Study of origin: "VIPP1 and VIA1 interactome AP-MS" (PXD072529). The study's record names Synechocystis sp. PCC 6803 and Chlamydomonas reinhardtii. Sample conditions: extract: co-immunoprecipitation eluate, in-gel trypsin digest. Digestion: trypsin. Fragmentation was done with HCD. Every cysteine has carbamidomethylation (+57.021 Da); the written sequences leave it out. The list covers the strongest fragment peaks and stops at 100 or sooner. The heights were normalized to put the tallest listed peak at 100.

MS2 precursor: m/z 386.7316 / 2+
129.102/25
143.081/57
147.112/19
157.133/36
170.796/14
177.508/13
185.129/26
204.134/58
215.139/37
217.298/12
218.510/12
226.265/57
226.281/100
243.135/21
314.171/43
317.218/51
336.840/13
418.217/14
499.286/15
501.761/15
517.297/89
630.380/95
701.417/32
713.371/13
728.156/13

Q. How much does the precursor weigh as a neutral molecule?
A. 771.449 Da, where the mass equals 2 times (m/z − 1.00728).

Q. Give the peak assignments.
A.
147.112: y1 +K
204.134: y2 +G
317.218: y3 +L
517.297: y5 +EA
630.380: y6 +L
701.417: y7 +A
143.081: b2 +AA
129.102: y1-18
499.286: y5-18
157.133: int AL-28
185.129: int AL
215.139: int LE-28
243.135: int LE
314.171: int ALE

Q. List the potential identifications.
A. AALEALGK
How sure: very strong

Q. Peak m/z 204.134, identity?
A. At m/z 204.134 the ion is y2, which denotes the last 2 residues (GK), charge 1+.

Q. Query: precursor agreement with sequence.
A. m/z calculated: 386.7318. Resulting error: -0.5 ppm.

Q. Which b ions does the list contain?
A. b2.